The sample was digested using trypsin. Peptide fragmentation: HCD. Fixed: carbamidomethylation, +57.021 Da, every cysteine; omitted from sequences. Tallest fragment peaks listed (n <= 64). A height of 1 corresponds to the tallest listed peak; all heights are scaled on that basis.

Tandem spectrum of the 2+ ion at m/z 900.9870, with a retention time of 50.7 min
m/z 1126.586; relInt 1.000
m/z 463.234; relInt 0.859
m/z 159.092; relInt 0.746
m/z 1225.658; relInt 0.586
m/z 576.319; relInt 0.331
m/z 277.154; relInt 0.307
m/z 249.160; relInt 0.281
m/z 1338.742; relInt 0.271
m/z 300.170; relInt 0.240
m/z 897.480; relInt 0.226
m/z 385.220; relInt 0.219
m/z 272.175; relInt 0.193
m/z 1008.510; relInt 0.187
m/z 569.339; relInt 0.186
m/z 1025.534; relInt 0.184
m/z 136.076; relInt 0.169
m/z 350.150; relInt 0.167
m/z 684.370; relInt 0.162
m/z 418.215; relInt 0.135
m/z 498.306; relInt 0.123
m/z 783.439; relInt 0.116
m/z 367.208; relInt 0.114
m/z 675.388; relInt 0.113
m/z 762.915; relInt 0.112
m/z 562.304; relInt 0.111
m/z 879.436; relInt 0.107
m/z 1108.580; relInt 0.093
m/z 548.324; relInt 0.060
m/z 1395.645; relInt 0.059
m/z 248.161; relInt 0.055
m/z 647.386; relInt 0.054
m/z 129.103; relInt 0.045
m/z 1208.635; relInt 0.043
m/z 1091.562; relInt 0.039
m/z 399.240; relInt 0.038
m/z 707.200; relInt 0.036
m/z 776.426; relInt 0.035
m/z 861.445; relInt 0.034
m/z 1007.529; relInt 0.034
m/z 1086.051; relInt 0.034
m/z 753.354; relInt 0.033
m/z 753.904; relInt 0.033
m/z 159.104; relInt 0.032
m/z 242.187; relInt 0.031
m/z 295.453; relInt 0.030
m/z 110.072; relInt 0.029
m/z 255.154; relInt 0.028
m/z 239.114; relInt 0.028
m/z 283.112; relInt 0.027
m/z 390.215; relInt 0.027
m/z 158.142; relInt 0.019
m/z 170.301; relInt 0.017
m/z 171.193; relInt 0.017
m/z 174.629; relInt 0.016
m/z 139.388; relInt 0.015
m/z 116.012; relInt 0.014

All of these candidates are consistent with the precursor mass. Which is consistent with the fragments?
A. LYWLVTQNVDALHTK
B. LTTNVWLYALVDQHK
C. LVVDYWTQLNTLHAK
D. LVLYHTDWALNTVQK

Option A. Ion types: b and y; matched: 17 for A, 0 for B, 1 for C and 0 for D.

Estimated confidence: confident
Peak annotations:
- imm(H), 110.07
- y1-H2O, 129.10
- imm(Y), 136.08
- imm(W), 159.09
- int(HT), 239.11
- y2, 248.16
- a2, 249.16
- int(WL-CO), 272.18
- b2, 277.15
- int(WL), 300.17
- int(YW), 350.15
- y3-H2O, 367.21
- y3, 385.22
- int(WLV), 399.24
- b3, 463.23
- y4, 498.31
- a4, 548.32
- int(YWLV), 562.30
- y5, 569.34
- b4, 576.32
- b5, 675.39
- y6, 684.37
- y13-H2O++, 753.90
- y13++, 762.92
- b6, 776.43
- y7, 783.44
- y8, 897.48
- y9-H2O, 1007.53
- y9-NH3, 1008.51
- y9, 1025.53
- y10-H2O, 1108.58
- y10, 1126.59
- y11-NH3, 1208.64
- y11, 1225.66
- y12, 1338.74